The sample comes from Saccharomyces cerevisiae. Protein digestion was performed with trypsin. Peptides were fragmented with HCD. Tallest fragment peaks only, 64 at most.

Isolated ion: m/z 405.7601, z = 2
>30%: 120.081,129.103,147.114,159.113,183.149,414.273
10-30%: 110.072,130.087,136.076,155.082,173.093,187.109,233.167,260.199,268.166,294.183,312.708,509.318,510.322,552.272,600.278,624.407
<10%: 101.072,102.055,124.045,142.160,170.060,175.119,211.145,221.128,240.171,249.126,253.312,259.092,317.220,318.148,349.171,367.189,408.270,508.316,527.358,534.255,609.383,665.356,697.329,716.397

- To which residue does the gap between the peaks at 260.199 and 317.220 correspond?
  The two peaks differ by 57.021; this matches glycine (G), residue mass 57.021.

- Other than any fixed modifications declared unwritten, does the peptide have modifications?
  None.

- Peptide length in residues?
  The peptide has 8 residues.

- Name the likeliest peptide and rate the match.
  #1 SVPIPGIK (99%)

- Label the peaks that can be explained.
  129.103 -> y1-H2O, 130.087 -> y1-NH3, 147.114 -> y1, 155.082 -> internal-PG, 159.113 -> a2, 183.149 -> internal-PI-CO, 187.109 -> b2, 211.145 -> internal-PI, 260.199 -> y2, 268.166 -> internal-IPG, 312.708 -> y6 2+, 317.220 -> y3, 414.273 -> y4, 527.358 -> y5, 624.407 -> y6

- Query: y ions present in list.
  y1, y2, y3, y4, y5 and y6.

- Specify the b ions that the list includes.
  b2.